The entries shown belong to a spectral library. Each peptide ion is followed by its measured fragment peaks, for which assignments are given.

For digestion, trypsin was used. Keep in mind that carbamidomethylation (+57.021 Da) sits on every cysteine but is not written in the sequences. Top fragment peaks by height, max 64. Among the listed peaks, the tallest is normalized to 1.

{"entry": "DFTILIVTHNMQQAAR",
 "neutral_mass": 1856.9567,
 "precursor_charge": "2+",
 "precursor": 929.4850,
 "MZ": [1381.735, 1268.651, 1155.567, 1056.498, 1044.543, 962.539, 955.450, 920.978, 920.477, 911.483, 864.949, 852.955, 818.392, 798.439, 783.385, 765.376, 747.914, 733.372, 704.349, 703.402, 691.371, 685.392, 662.334, 654.345, 634.827, 591.306, 590.317, 578.287, 572.307, 567.313, 562.323, 539.318, 528.753, 477.233, 476.271, 459.223, 454.229, 436.218, 412.254, 408.223, 364.149, 363.186, 346.139, 342.201, 328.222, 300.154, 272.172, 268.165, 263.102, 243.133, 235.107, 229.118, 227.175, 215.139, 201.123, 197.128, 175.119, 171.112, 169.133, 147.112, 136.076, 129.102, 120.081, 110.071],
 "I": [0.44, 0.68, 1.00, 0.84, 0.06, 0.07, 0.46, 0.08, 0.06, 0.11, 0.16, 0.08, 0.29, 0.10, 0.09, 0.06, 0.07, 0.15, 0.11, 0.13, 0.20, 0.07, 0.10, 0.08, 0.15, 0.09, 0.43, 0.11, 0.17, 0.09, 0.09, 0.07, 0.09, 0.45, 0.17, 0.52, 0.17, 0.05, 0.10, 0.06, 0.61, 0.06, 0.47, 0.05, 0.06, 0.07, 0.06, 0.08, 0.20, 0.16, 0.12, 0.06, 0.08, 0.27, 0.06, 0.11, 0.17, 0.06, 0.08, 0.10, 0.18, 0.15, 0.15, 0.07],
 "label": ["y12", "y11", "y10", "y9", "", "", "y8", "p-17^2", "p-18^2", "", "", "", "y7", "y14^2", "", "", "y13^2", "", "y6", "b6", "y12^2", "b6-18", "", "", "y11^2", "", "b5", "y10^2", "b5-18", "", "a5", "", "y9^2", "b4", "", "b4-18", "", "", "", "", "b3", "", "b3-18", "", "int(TIL)", "", "", "", "b2", "", "a2", "", "int(IL)", "int(TI)", "int(VT)", "int(TI-18)", "y1", "", "", "", "", "", "Imm-F", "Imm-H"]}
Certainty: 99%

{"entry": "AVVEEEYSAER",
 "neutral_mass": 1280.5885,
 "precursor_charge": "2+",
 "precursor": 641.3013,
 "MZ": [1111.487, 1065.555, 1012.420, 994.413, 968.503, 883.377, 880.344, 865.368, 853.479, 851.839, 758.803, 754.335, 752.429, 736.326, 690.316, 655.375, 625.293, 597.286, 579.276, 533.280, 524.276, 523.170, 470.207, 469.276, 462.230, 451.264, 427.240, 418.237, 399.223, 376.718, 375.198, 372.225, 358.161, 341.181, 314.134, 307.143, 304.161, 300.155, 272.172, 270.181, 259.092, 241.082, 231.097, 229.118, 225.160, 221.092, 217.082, 215.023, 213.087, 201.123, 199.144, 189.087, 185.092, 175.119, 171.121, 171.113, 147.113, 144.065, 143.118, 136.076, 130.086, 129.102, 110.072, 102.055],
 "I": [0.80, 0.09, 1.00, 0.20, 0.10, 0.94, 0.10, 0.07, 0.13, 0.03, 0.04, 0.48, 0.44, 0.04, 0.03, 0.03, 0.49, 0.03, 0.03, 0.17, 0.09, 0.03, 0.04, 0.78, 0.32, 0.03, 0.03, 0.11, 0.04, 0.08, 0.12, 0.09, 0.04, 0.09, 0.22, 0.04, 0.03, 0.04, 0.03, 0.19, 0.08, 0.04, 0.03, 0.38, 0.12, 0.04, 0.04, 0.27, 0.33, 0.29, 0.03, 0.08, 0.07, 0.22, 0.04, 0.85, 0.04, 0.07, 0.74, 0.22, 0.04, 0.09, 0.04, 0.03],
 "label": ["y9", "", "y8", "y8-18", "", "y7", "", "y7-18", "", "", "", "y6", "", "y6-18", "", "", "y5", "", "", "", "", "", "", "", "y4", "", "", "", "b4", "", "y3", "", "int(VEE)", "", "", "", "y2", "", "", "b3", "int(EE)", "int(EE-18)", "int(EE-28)", "int(VE)", "", "", "", "", "", "int(VE-28)", "int(VV)", "", "", "y1", "", "b2", "", "", "a2", "Imm-Y", "", "", "", "Imm-E"]}
Certainty: 99%

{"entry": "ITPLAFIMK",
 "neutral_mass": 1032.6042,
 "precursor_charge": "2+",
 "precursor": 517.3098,
 "MZ": [819.478, 744.442, 722.426, 673.373, 609.342, 597.373, 560.289, 542.333, 538.304, 514.338, 509.713, 473.722, 452.199, 445.280, 429.249, 417.286, 410.243, 404.145, 401.254, 391.236, 332.196, 323.112, 319.161, 307.143, 303.322, 301.186, 288.203, 282.181, 278.153, 275.102, 261.159, 260.143, 247.107, 233.164, 219.113, 217.136, 215.139, 211.144, 204.134, 201.123, 197.129, 191.118, 187.144, 183.149, 177.054, 175.119, 171.113, 169.134, 159.091, 157.133, 152.107, 147.113, 147.044, 145.028, 143.118, 142.123, 136.076, 130.086, 129.102, 125.107, 120.081, 110.071, 104.053, 102.055],
 "I": [0.83, 0.06, 0.58, 0.07, 0.83, 0.04, 0.05, 0.33, 0.26, 0.15, 0.14, 0.04, 0.07, 0.04, 0.61, 0.04, 0.65, 0.05, 0.28, 0.15, 0.30, 0.31, 0.05, 0.09, 0.03, 0.13, 0.10, 0.50, 0.34, 0.19, 0.08, 0.06, 0.29, 0.05, 0.11, 0.05, 0.46, 0.37, 0.11, 0.05, 0.08, 0.04, 0.82, 0.66, 1.00, 0.13, 0.05, 0.08, 0.05, 0.06, 0.09, 0.32, 0.74, 0.16, 0.05, 0.39, 0.16, 0.21, 0.34, 0.04, 0.32, 0.08, 0.07, 0.17],
 "label": ["y7", "", "y6", "int(PLAFIM)", "y5", "", "", "int(PLAFI)", "y4", "", "", "", "", "int(LAFI)", "int(PLAF)", "", "y7^2", "", "", "y3", "int(LAF)", "", "", "", "", "", "", "int(PLA)", "y2", "", "", "y2-18", "", "", "", "", "b2", "", "", "", "b2-18", "", "a2", "", "", "", "", "", "", "", "", "y1", "", "", "", "", "", "y1-17", "y1-18", "", "Imm-F", "", "Imm-M", ""]}
Certainty: 99%

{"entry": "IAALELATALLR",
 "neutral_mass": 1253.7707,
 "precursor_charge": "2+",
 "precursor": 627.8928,
 "MZ": [1141.694, 1070.653, 999.617, 886.535, 757.490, 644.407, 573.370, 567.440, 472.326, 385.207, 314.170, 256.164, 243.133, 215.139, 214.548, 214.535, 201.123, 185.128, 185.120, 175.119, 159.091, 157.133, 147.112, 136.075, 129.102, 120.081, 110.071],
 "I": [0.10, 0.59, 0.35, 0.98, 0.89, 0.75, 0.42, 0.07, 0.09, 0.11, 0.10, 0.86, 0.22, 0.09, 0.65, 0.26, 0.08, 1.00, 0.09, 0.32, 0.07, 0.55, 0.20, 0.26, 0.12, 0.67, 0.06],
 "label": ["y11", "y10", "y9", "y8", "y7", "y6", "y5", "", "y4", "int(AALE)", "int(ALE)", "b3", "int(LE)", "int(LE-28)", "", "", "", "b2", "", "y1", "", "a2", "", "", "", "", ""]}
Certainty: 99%

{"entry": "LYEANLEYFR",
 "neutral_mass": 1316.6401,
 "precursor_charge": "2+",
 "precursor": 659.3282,
 "MZ": [1204.562, 1090.553, 1041.498, 1023.491, 1004.538, 1003.518, 963.512, 932.486, 912.456, 895.429, 850.427, 841.419, 824.386, 819.401, 799.481, 727.378, 706.316, 614.292, 577.275, 574.250, 486.293, 485.250, 473.271, 468.223, 455.262, 428.213, 410.202, 406.197, 383.192, 364.150, 322.187, 305.161, 297.119, 293.113, 277.154, 265.118, 249.159, 243.133, 228.134, 215.139, 214.380, 214.371, 214.358, 214.352, 211.108, 201.123, 201.087, 200.139, 187.144, 186.087, 183.113, 183.077, 175.119, 173.128, 173.091, 159.091, 147.113, 136.076, 130.086, 129.102, 120.081, 117.102, 102.055, 101.071],
 "I": [0.20, 0.24, 1.00, 0.12, 0.02, 0.03, 0.04, 0.06, 0.64, 0.03, 0.03, 0.34, 0.03, 0.11, 0.04, 0.19, 0.07, 0.27, 0.04, 0.02, 0.03, 0.18, 0.08, 0.03, 0.02, 0.04, 0.03, 0.06, 0.03, 0.07, 0.08, 0.03, 0.06, 0.11, 0.32, 0.07, 0.93, 0.03, 0.11, 0.04, 0.02, 0.07, 0.07, 0.06, 0.03, 0.03, 0.04, 0.08, 0.13, 0.02, 0.04, 0.03, 0.15, 0.04, 0.02, 0.02, 0.02, 0.80, 0.02, 0.04, 0.03, 0.05, 0.02, 0.02],
 "label": ["y9", "", "y8", "y8-18", "", "", "", "", "y7", "y7-17", "", "y6", "y6-17", "", "", "y5", "", "y4", "", "b5-17", "", "y3", "", "y3-17", "", "int(EANL)", "", "b3", "", "int(YEA)", "y2", "y2-17", "", "int(YE)", "b2", "int(YE-28)", "a2", "int(LE)", "int(NL)", "int(LE-28)", "", "", "", "", "", "", "int(EA)", "int(NL-28)", "", "int(AN)", "", "int(EA-18)", "y1", "", "int(EA-28)", "", "", "Imm-Y", "", "", "Imm-F", "", "Imm-E", ""]}
Certainty: 99%